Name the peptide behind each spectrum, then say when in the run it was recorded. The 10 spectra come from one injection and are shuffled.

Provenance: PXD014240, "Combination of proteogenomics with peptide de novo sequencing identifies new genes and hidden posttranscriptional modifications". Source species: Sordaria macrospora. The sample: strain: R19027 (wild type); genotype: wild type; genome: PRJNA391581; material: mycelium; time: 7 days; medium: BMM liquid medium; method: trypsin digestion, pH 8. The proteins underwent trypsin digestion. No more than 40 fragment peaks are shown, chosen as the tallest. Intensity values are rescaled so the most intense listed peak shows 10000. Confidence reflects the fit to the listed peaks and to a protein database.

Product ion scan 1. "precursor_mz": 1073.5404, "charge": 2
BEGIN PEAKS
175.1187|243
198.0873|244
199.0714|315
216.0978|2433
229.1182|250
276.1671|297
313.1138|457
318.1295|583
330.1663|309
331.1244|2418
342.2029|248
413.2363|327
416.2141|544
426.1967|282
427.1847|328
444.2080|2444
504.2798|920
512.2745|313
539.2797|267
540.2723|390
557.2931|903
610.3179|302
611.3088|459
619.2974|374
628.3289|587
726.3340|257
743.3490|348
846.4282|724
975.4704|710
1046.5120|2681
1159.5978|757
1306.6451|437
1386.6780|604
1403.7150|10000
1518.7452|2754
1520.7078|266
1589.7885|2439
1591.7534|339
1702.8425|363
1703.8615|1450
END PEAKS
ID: NTDLLADPFIAENIDEVTR (99%)
Fragment assignments: 175.12 -> y1; 198.09 -> b2-H2O; 199.07 -> b2-NH3; 216.10 -> b2; 229.12 -> int. DL; 276.17 -> y2; 313.11 -> b3-H2O; 330.17 -> int. TDL; 331.12 -> b3; 342.20 -> int. DLL; 413.24 -> int. DLLA; 416.21 -> a4; 426.20 -> b4-H2O; 427.18 -> b4-NH3; 444.21 -> b4; 504.28 -> y4; 539.28 -> b5-H2O; 540.27 -> b5-NH3; 557.29 -> b5; 610.32 -> b6-H2O; 611.31 -> b6-NH3; 619.30 -> y5; 628.33 -> b6; 726.33 -> b7-NH3; 743.35 -> b7; 846.43 -> y7; 975.47 -> y8; 1046.51 -> y9; 1159.60 -> y10; 1306.65 -> y11; 1386.68 -> y12-NH3; 1403.72 -> y12; 1518.75 -> y13; 1589.79 -> y14; 1702.84 -> y15
Recorded at 87.6 min

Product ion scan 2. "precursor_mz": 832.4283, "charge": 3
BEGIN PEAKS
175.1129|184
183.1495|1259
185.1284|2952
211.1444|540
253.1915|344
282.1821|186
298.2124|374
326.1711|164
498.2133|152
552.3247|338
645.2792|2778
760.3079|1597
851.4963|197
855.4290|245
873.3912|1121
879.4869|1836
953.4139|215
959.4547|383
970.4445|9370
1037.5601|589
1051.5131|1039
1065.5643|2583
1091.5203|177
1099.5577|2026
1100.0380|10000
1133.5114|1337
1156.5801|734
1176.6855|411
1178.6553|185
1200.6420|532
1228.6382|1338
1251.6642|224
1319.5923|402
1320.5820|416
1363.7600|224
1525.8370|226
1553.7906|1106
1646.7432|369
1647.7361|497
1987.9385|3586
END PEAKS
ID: ALLPIANRPMVWYPLDFC[Carbamidomethyl]YR (99%)
Fragment assignments: 183.15 -> int. LP-CO; 185.13 -> b2; 211.14 -> int. LP; 282.18 -> int. PIA; 298.21 -> b3; 326.17 -> int. PLD; 498.21 -> y3; 552.32 -> int. PIANR; 645.28 -> y4; 760.31 -> y5; 873.39 -> y6; 953.41 -> y7-NH3; 970.44 -> y7; 1133.51 -> y8; 1176.69 -> b11; 1319.59 -> y9; 1525.84 -> b13; 1646.74 -> y12; 1647.74 -> y12 M+1; 1987.94 -> y15
Recorded at 92.5 min

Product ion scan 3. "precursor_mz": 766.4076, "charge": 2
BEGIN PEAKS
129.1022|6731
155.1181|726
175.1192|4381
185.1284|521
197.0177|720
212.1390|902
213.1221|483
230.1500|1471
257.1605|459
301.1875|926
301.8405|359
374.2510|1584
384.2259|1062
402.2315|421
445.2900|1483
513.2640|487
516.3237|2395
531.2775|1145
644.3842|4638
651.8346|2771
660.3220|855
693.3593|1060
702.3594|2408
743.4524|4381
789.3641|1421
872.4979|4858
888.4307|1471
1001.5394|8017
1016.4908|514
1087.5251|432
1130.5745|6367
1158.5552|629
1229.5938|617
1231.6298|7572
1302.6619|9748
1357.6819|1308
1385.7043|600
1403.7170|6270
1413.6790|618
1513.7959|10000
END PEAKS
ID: KTATEEEVQAAAKR (99%)
Fragment assignments: 175.12 -> y1; 212.14 -> b2-H2O; 213.12 -> b2-NH3; 230.15 -> b2; 301.19 -> b3; 374.25 -> y3; 384.23 -> b4-H2O; 402.23 -> b4; 445.29 -> y4; 513.26 -> b5-H2O; 516.32 -> y5; 531.28 -> b5; 644.38 -> y6; 651.83 -> y12++; 660.32 -> b6; 693.36 -> y13-H2O++; 702.36 -> y13++; 743.45 -> y7; 789.36 -> b7; 872.50 -> y8; 888.43 -> b8; 1001.54 -> y9; 1016.49 -> b9; 1087.53 -> b10; 1130.57 -> y10; 1158.56 -> b11; 1229.59 -> b12; 1231.63 -> y11; 1302.66 -> y12; 1357.68 -> b13; 1385.70 -> y13-H2O; 1403.72 -> y13
Recorded at 5.7 min

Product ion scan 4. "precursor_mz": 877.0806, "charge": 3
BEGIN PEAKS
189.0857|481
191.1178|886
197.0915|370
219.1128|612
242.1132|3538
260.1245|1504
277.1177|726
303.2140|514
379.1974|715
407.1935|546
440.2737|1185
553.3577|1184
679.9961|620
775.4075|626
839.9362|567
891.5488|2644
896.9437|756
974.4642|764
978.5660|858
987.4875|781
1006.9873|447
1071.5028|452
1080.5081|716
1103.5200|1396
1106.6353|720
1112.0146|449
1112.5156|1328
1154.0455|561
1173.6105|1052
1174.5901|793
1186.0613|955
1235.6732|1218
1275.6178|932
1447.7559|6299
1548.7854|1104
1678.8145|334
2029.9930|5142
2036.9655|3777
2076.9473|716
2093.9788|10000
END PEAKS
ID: STAFEGPM[Oxidation]DETPDEQSPQILHRK (99%)
Fragment assignments: 189.09 -> b2; 191.12 -> int. AF-CO; 219.11 -> int. AF; 242.11 -> b3-H2O; 260.12 -> b3; 277.12 -> int. FE; 303.21 -> y2; 379.20 -> a4; 407.19 -> b4; 440.27 -> y3; 553.36 -> y4; 891.55 -> y7; 896.94 -> y15++; 978.57 -> y8; 1103.52 -> y19-NH3++; 1106.64 -> y9; 1112.01 -> y19++; 1235.67 -> y10; 1447.76 -> y12; 1548.79 -> y13; 2029.99 -> y18-CH4SO; 2036.97 -> y17; 2076.95 -> y18-NH3; 2093.98 -> y18
Recorded at 34.6 min

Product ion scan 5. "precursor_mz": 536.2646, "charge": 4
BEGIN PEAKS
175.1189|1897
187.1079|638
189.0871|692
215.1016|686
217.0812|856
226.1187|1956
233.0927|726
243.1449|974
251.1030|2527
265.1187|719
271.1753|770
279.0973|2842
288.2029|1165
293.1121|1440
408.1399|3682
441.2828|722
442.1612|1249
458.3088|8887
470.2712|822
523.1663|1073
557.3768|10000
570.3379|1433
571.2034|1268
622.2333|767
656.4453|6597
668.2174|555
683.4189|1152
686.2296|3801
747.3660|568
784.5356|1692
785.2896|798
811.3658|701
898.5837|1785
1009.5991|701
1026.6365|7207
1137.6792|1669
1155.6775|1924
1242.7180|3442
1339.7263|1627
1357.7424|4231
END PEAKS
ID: YDYEDVDSEGANKVVGILR (99%)
Fragment assignments: 175.12 -> y1; 187.11 -> int. DV-CO; 189.09 -> int. SE-CO; 215.10 -> int. DV; 217.08 -> int. SE; 243.14 -> int. NK; 251.10 -> a2; 265.12 -> int. YE-CO; 271.18 -> y2-NH3; 279.10 -> b2; 288.20 -> y2; 293.11 -> int. YE; 408.14 -> int. DYE; 441.28 -> y4-NH3; 442.16 -> b3; 458.31 -> y4; 523.17 -> int. DYED; 557.38 -> y5; 571.20 -> b4; 656.45 -> y6; 668.22 -> b5-H2O; 686.23 -> b5; 784.54 -> y7; 898.58 -> y8; 1026.64 -> y10; 1137.68 -> y11-H2O; 1155.68 -> y11; 1242.72 -> y12; 1339.73 -> y13-H2O; 1357.74 -> y13
Recorded at 57.6 min

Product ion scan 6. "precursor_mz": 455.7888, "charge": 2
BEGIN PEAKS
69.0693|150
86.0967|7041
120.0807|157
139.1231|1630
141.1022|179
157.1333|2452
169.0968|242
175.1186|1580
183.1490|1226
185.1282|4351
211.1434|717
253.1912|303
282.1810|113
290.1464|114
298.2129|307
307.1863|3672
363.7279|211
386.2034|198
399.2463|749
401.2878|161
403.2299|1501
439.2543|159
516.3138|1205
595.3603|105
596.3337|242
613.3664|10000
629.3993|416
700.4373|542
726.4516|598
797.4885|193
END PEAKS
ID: ALIPILDR (98%)
Fragment assignments: 86.10 -> imm(L/I); 157.13 -> a2; 175.12 -> y1; 185.13 -> b2; 290.15 -> y2; 298.21 -> b3; 307.19 -> y5++; 363.73 -> y6++; 386.20 -> y3-NH3; 403.23 -> y3; 439.25 -> int. PILD; 516.31 -> y4; 595.36 -> y5-H2O; 596.33 -> y5-NH3; 613.37 -> y5; 726.45 -> y6
Looks chimeric with: LPALDILR, 2+, precursor 455.79. Ions: 211.14 -> b2; 282.18 -> b3; 401.29 -> y3; 629.40 -> y5; 700.44 -> y6; 797.49 -> y7
Recorded at 62.3 min

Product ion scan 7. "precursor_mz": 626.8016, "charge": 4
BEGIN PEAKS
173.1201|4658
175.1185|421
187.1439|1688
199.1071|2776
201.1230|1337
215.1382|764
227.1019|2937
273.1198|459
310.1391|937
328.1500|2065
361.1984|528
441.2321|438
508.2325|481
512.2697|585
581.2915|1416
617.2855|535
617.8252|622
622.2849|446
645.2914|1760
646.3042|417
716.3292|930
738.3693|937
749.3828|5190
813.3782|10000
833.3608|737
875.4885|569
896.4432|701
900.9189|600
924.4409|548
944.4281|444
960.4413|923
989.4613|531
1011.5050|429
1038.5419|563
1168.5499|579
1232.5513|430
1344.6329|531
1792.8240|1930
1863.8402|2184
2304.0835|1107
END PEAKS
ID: SLPETLASETDKSNAFPAHM[Oxidation]WR (99%)
Fragment assignments: 175.12 -> y1; 187.14 -> int. TL-CO; 199.11 -> int. PE-CO; 201.12 -> b2; 215.14 -> int. TL; 227.10 -> int. PE; 273.12 -> int. SNA; 310.14 -> int. PET-H2O; 328.15 -> int. PET; 361.20 -> y2; 441.23 -> int. LPET; 508.23 -> y3; 512.27 -> int. PETLA; 581.29 -> y4-CH4SO; 645.29 -> y4; 716.33 -> y5; 749.38 -> y6-CH4SO; 813.38 -> y6; 960.44 -> y7; 1011.51 -> b10-H2O; 1232.55 -> y10; 1792.82 -> y15; 1863.84 -> y16; 2304.08 -> y20
Recorded at 47.5 min

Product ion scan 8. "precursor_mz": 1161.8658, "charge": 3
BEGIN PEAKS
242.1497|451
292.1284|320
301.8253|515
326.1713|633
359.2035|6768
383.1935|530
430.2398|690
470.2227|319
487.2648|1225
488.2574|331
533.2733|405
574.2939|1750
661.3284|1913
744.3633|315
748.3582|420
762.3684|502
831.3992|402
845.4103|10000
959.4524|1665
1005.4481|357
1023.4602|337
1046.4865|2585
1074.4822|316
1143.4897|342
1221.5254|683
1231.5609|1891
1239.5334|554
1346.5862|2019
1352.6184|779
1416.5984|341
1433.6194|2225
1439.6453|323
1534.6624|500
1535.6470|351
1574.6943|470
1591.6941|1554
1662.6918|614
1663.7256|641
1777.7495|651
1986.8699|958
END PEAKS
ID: VAAYQQTSSSSELSGPIDAGTSDANSNPSSSGAPSR (99%)
Fragment assignments: 242.15 -> b3; 292.13 -> int. YQ; 326.17 -> int. PID; 359.20 -> y3; 383.19 -> int. GPID; 430.24 -> y4; 487.26 -> y5; 533.27 -> b5; 574.29 -> y6; 661.33 -> b6; 744.36 -> b7-H2O; 748.36 -> y8; 762.37 -> b7; 831.40 -> b8-H2O; 845.41 -> y9; 959.45 -> y10; 1005.45 -> b10-H2O; 1023.46 -> b10; 1046.49 -> y11; 1143.49 -> y12-NH3; 1221.53 -> b12-H2O; 1231.56 -> y13; 1239.53 -> b12; 1346.59 -> y14; 1352.62 -> b13; 1416.60 -> y15-NH3; 1433.62 -> y15; 1439.65 -> b14; 1534.66 -> y16; 1591.69 -> y17; 1777.75 -> y19
Recorded at 45.3 min

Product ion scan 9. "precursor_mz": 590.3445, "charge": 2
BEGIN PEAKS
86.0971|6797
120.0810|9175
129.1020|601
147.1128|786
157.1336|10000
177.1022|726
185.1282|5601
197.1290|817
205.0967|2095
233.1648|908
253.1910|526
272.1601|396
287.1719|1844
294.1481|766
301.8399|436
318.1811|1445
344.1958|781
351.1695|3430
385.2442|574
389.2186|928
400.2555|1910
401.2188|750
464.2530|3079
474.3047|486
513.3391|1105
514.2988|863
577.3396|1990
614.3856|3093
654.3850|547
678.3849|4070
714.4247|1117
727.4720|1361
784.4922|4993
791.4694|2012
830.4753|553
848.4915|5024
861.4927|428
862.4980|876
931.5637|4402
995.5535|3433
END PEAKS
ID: ALFGLTILGM[Oxidation]K (99%)
Fragment assignments: 86.10 -> imm(L/I); 120.08 -> imm(F); 129.10 -> y1-H2O; 147.11 -> y1; 157.13 -> a2; 177.10 -> int. FG-CO; 185.13 -> b2; 205.10 -> int. FG; 272.16 -> int. GLT; 287.17 -> y3-CH4SO; 294.15 -> y2; 318.18 -> int. LFG; 351.17 -> y3; 385.24 -> int. GLTI; 389.22 -> b4; 400.26 -> y4-CH4SO; 464.25 -> y4; 513.34 -> y5-CH4SO; 577.34 -> y5; 614.39 -> y6-CH4SO; 678.38 -> y6; 727.47 -> y7-CH4SO; 784.49 -> y8-CH4SO; 791.47 -> y7; 830.48 -> y8-H2O; 848.49 -> y8; 931.56 -> y9-CH4SO; 995.55 -> y9
Recorded at 77.7 min

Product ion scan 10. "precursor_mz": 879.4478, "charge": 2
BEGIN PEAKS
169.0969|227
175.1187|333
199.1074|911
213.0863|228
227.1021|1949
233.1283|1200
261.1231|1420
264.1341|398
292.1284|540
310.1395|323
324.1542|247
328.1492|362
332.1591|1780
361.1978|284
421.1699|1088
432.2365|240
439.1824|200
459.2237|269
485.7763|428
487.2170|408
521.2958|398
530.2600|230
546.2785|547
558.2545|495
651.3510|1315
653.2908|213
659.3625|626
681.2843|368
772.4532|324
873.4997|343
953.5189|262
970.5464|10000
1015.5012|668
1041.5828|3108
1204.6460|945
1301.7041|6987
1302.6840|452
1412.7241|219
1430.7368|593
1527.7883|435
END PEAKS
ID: [Acetyl]-STPEPYAPTLLNAWR (99%)
Fragment assignments: 169.10 -> int. AP; 175.12 -> y1; 199.11 -> int. TP; 213.09 -> b2-H2O; 227.10 -> int. PE; 233.13 -> int. PY-CO; 261.12 -> int. PY; 310.14 -> b3-H2O; 324.15 -> int. PEP; 328.15 -> b3; 332.16 -> int. PYA; 361.20 -> y2; 432.24 -> y3; 439.18 -> b4-H2O; 485.78 -> y8++; 487.22 -> int. PEPY; 521.30 -> y9++; 530.26 -> int. PYAPT; 546.28 -> y4; 558.25 -> int. PEPYA; 651.35 -> y11++; 659.36 -> y5; 772.45 -> y6; 873.50 -> y7; 953.52 -> y8-NH3; 970.55 -> y8; 1041.58 -> y9; 1204.65 -> y10; 1301.70 -> y11; 1412.72 -> y12-H2O; 1430.74 -> y12; 1527.79 -> y13
Recorded at 93.5 min